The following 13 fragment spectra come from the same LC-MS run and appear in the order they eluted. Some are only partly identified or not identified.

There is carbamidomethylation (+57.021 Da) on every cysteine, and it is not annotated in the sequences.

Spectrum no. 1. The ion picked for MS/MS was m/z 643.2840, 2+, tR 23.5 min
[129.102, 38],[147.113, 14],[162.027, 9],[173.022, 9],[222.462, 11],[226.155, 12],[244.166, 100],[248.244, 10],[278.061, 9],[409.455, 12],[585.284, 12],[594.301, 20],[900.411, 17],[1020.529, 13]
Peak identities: y1 +K = 147.113, y2 +P = 244.166, y1-H2O = 129.102, y2-H2O = 226.155, p-H3PO4++ = 594.301
Top candidate: KGKPPS(ph)DT(ph)APK
Confidence: 0.55

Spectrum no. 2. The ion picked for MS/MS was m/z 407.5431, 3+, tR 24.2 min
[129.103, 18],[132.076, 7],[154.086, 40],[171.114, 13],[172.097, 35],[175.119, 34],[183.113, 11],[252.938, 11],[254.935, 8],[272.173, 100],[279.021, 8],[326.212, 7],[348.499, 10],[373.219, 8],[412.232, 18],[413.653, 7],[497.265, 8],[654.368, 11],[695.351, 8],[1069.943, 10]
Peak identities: y1 +R = 175.119, y2 +P = 272.173, b2++ +KK = 129.103
Top candidate: KKNPSNLS(ph)PR
Confidence: 0.55

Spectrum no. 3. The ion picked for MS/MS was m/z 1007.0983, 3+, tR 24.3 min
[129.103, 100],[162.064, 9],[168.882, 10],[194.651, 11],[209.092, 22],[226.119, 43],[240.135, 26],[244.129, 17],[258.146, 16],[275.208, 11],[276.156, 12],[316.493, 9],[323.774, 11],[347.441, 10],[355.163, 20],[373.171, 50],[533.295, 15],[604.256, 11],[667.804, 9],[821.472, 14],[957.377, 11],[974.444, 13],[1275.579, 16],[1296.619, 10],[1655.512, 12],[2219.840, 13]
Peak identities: no assignments
Top candidate: unassigned

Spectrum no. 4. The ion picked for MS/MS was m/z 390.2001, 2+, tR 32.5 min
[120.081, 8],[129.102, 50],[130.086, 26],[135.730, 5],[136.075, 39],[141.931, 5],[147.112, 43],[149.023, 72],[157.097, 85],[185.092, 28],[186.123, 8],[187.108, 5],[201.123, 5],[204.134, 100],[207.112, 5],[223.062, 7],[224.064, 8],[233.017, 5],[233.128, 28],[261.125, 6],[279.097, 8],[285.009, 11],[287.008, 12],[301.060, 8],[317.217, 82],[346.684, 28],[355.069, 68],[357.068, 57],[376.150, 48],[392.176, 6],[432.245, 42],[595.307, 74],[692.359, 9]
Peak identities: y1 +K = 147.112, y2 +G = 204.134, y3 +I = 317.217, y4 +D = 432.245, y5 +Y = 595.307, y6 +P = 692.359, y6++ = 346.684, b2 +SP = 185.092, y1-H2O = 129.102, y1-NH3 = 130.086, y2-H2O = 186.123, y2-NH3 = 187.108, a2 = 157.097, int. PY-CO = 233.128, int. PY = 261.125, int. YD = 279.097, int. PYD = 376.150, imm(Y) = 136.075
Top candidate: SPYDIGK
Confidence: 0.98
Precursor error: -0.6 ppm; Intensity explained: 72%; Backbone bonds with an ion: 6 of 6; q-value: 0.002

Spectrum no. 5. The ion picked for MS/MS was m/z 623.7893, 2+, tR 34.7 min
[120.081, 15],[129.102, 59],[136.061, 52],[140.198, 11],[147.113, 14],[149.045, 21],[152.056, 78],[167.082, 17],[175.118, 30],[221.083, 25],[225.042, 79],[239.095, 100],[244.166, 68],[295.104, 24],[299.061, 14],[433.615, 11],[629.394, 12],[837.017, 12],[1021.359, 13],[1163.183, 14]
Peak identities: no assignments
Top candidate: no confident match

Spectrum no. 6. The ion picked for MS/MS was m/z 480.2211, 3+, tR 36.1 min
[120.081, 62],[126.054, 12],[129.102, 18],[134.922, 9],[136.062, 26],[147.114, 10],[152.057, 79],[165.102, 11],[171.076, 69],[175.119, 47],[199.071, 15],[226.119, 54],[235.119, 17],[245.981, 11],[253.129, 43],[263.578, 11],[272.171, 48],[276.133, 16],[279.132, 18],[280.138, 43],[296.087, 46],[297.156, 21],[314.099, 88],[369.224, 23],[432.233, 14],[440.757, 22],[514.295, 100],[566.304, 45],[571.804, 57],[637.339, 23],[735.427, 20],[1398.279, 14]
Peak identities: y1 +R = 175.119, y2 +P = 272.171, y3 +P = 369.224, y7++ = 440.757, y8++ +F = 514.295, y9++ +D = 571.804, y6-NH3 = 735.427, b2-H3PO4 = 199.071, b3-H3PO4 = 314.099, int. FQ = 276.133, imm(F) = 120.081
Top candidate: S(ph)EDFQVQRPPR
Confidence: 0.95
Precursor error: +0.9 ppm; Intensity explained: 46%; Backbone bonds with an ion: 6 of 10; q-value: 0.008; Protein's organism: Mus musculus

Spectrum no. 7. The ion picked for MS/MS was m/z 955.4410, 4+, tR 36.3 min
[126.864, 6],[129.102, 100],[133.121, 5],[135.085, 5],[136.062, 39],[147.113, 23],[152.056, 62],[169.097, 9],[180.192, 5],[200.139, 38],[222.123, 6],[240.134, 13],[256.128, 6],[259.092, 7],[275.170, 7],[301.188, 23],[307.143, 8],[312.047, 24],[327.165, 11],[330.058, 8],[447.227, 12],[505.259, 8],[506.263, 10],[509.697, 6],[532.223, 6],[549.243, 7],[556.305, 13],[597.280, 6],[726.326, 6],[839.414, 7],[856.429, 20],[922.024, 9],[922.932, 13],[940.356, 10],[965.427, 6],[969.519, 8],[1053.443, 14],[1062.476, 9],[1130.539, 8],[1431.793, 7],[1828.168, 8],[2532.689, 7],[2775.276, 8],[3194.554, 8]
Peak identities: no assignments
Top candidate: no peptide assigned

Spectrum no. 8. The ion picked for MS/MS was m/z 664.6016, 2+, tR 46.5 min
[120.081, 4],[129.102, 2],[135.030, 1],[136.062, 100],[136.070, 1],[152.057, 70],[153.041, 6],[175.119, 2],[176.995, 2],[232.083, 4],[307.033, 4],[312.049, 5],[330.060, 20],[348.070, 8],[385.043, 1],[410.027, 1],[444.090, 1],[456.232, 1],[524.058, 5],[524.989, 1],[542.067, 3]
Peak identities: no assignments
Top candidate: unassigned

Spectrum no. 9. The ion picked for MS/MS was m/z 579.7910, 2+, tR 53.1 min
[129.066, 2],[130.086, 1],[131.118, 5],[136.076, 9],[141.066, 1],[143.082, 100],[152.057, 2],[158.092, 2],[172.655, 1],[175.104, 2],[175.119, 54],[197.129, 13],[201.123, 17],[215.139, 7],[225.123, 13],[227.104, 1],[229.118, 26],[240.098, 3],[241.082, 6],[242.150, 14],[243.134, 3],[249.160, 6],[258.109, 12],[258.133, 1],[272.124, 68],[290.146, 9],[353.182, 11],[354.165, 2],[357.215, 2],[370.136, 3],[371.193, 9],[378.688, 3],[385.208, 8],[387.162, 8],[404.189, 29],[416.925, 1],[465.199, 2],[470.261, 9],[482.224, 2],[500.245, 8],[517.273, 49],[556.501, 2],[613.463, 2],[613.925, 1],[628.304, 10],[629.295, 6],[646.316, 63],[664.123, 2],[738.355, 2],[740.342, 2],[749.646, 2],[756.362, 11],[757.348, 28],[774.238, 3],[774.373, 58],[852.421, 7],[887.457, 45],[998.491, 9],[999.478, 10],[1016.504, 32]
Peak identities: y1 +R = 175.119, y9 = 887.457, y10 +E = 1016.504, b2 +AA = 143.082, b3 +E = 272.124, y1-NH3 = 158.092, y4-H2O = 500.245, y10-H2O = 998.491, y10-NH3 = 999.478, int. GA = 129.066, int. EV-CO = 201.123, int. EV = 229.118, int. AEG-H2O = 240.098, int. GAL = 242.150, int. AEG = 258.109, int. ALAD = 371.193
Top candidate: AAEGGALADEVR
Confidence: 0.25

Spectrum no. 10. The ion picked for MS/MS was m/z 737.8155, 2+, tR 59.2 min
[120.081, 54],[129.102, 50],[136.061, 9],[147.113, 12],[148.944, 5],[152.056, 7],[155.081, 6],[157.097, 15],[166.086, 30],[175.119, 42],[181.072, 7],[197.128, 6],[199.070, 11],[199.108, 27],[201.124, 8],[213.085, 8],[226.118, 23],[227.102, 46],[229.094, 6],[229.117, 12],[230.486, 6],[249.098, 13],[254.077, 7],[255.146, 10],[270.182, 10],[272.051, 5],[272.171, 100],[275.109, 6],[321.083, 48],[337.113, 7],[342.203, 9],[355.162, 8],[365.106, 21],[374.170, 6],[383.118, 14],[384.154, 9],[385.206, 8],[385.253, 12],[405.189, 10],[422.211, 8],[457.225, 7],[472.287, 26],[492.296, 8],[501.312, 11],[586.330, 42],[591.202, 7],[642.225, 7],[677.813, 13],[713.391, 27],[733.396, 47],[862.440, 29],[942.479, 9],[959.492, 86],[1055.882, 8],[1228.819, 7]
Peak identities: y1 +R = 175.119, y2 +P = 272.171, y3 +L = 385.253, y4 +S = 472.287, b2 +QP = 226.118, y2-NH3 = 255.146
Top candidate: QPTWS(ph)RS(ph)SLPR
Confidence: 0.50
Other contenders: QPT(ph)WSRS(ph)SLPR (prob. 0.10)

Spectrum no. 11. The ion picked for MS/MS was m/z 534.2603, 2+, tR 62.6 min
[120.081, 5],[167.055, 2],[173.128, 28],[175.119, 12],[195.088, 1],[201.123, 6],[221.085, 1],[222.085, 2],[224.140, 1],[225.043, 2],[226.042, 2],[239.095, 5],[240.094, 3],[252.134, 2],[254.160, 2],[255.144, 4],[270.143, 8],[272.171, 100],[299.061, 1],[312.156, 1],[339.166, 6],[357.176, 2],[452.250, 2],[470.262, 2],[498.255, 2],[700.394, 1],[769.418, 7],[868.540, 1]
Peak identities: y1 +R = 175.119, y2 +P = 272.171, y6 = 700.394, b2 +SL = 201.123, y2-H2O = 254.160, y2-NH3 = 255.144, y7-H3PO4 = 769.418, b3-H3PO4 = 270.143, b4-H3PO4 = 357.176, b5-H3PO4 = 470.262, a2 = 173.128
Top candidate: SLS(ph)SLLDPR
Confidence: 0.95
Precursor error: +0.1 ppm; Intensity explained: 82%; Backbone bonds with an ion: 4 of 8; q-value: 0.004; Protein's organism: Mus musculus

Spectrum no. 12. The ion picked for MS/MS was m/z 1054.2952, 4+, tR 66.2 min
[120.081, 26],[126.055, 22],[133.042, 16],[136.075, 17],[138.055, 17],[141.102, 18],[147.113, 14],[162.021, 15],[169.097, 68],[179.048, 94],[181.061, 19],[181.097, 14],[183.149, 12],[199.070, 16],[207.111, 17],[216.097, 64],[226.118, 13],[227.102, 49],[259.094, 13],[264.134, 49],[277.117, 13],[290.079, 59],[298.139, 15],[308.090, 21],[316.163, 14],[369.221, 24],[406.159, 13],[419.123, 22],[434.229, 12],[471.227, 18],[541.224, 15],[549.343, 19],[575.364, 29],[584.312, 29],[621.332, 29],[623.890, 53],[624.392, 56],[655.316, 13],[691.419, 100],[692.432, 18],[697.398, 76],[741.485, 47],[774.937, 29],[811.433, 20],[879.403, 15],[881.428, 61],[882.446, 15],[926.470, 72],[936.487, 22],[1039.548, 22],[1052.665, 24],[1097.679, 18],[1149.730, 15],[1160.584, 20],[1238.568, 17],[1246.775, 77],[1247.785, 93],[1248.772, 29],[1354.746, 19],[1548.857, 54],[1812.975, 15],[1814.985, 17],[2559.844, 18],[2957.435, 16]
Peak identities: no assignments
Top candidate: no confident match

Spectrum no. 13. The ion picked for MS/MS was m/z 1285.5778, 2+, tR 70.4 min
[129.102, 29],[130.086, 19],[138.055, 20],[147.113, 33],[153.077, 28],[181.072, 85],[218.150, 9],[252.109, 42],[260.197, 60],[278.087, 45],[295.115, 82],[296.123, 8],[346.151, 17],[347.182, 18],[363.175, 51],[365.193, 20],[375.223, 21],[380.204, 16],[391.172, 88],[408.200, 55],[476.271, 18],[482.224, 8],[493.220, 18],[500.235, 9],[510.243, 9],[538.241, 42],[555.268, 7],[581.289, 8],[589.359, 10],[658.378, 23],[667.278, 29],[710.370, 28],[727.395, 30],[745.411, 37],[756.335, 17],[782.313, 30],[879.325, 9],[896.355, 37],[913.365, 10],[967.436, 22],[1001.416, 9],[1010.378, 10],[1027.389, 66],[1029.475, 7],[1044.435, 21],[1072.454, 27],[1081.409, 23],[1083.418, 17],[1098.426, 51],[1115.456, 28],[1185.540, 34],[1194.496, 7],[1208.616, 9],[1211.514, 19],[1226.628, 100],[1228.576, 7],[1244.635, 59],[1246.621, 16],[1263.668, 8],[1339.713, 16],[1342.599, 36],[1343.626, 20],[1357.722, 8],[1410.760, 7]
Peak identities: no assignments
Top candidate: not identified

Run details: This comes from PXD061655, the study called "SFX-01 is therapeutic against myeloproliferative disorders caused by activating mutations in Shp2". Sample species: Mus musculus. The study tests whether the sulforaphane complex SFX-01 inhibits hyperactive Shp2 in a Ptpn11 D61G mouse model of Noonan syndrome. For phosphoproteomics, CD11b+ myeloid bone marrow cells from wild-type or Ptpn11 D61G heterozygous mice were treated with PBS or 10 µM SFX-01 for 2 h, and their phosphopeptides were profiled. Sample details: material: CD11b+ myeloid bone marrow cells; genotype: Ptpn11 D61G heterozygous; time: 2 h; medium: serum-free medium; extract: TiO2-enriched phosphopeptides. Protein cleavage by trypsin. Instrument | Q Exactive.